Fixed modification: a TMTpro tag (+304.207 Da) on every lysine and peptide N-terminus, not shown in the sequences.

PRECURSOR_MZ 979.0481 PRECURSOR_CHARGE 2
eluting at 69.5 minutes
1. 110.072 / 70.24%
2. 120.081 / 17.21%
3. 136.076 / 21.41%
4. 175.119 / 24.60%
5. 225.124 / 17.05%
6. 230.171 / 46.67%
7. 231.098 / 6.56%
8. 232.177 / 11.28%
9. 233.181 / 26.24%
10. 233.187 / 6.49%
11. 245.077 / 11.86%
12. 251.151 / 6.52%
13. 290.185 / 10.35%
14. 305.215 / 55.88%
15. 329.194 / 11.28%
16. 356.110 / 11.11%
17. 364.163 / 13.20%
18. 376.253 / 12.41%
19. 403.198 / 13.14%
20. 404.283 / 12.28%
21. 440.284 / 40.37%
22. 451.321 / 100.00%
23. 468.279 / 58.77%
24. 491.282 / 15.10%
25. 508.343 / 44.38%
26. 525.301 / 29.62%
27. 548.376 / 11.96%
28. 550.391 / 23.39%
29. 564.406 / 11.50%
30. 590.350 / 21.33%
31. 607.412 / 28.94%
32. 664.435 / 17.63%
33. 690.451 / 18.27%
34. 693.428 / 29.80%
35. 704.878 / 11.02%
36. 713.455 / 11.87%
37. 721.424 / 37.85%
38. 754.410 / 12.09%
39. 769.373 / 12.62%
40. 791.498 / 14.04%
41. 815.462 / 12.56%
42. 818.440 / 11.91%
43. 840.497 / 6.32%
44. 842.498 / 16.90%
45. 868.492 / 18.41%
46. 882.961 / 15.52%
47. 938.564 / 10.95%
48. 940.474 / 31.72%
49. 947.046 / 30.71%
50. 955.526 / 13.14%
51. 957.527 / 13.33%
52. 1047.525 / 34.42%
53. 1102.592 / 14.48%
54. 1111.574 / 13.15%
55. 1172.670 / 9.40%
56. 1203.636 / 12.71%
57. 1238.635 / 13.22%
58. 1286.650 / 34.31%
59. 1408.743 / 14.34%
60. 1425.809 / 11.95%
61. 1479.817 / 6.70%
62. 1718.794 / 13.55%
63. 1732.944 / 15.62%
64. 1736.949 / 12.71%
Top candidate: YGPVFSFTM(ox)VGK
Certainty: 99%
Alternatives: none
PTMs: oxidation on M9 | Calculated monoisotopic mass: 1956.0676 Da | Precursor error: +7.2 ppm | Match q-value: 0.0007 | Protein match: Lanosterol 14-alpha demethylase (Cyp51a1, Q8K0C4) | Organism: Mus musculus | Precursor neutral mass: 1956.082 Da | Order taken from the database: P3-V4
Labelled peaks:
- 451.32: y1
- 468.28: b1
- 305.22: cleaved tag
- 508.34: y2
- 440.28: a1
- 721.42: b4
- 947.05: precursor-CH4SO^2
- 693.43: a4
- 525.30: b2
- 607.41: y3
- 136.08: imm. Y
- 868.49: b5
- 690.45: y4-CH4SO
- 120.08: imm. F
- 1102.59: b7
- 791.50: y5-CH4SO
- 955.53: b6
- 1203.64: b8
- 1425.81: y11-CH4SO
- 938.56: y6-CH4SO
- 1172.67: y8-CH4SO
- 840.50: a5
Probable second peptide in the scan: ADYDREALLGVQEDVDEYVK (3+), giving b2 491.28, y2 550.39, y3 713.46, b4 769.37, y4 842.50, y5 957.53, b8 1238.64, b10 1408.74

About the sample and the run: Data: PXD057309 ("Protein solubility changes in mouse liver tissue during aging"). Origin (species): Mus musculus. Sample conditions: run type: fraction series; material: liver; fraction: 22. Digestion was done with trypsin. Data were collected with HCD fragmentation on Orbitrap Exploris 480.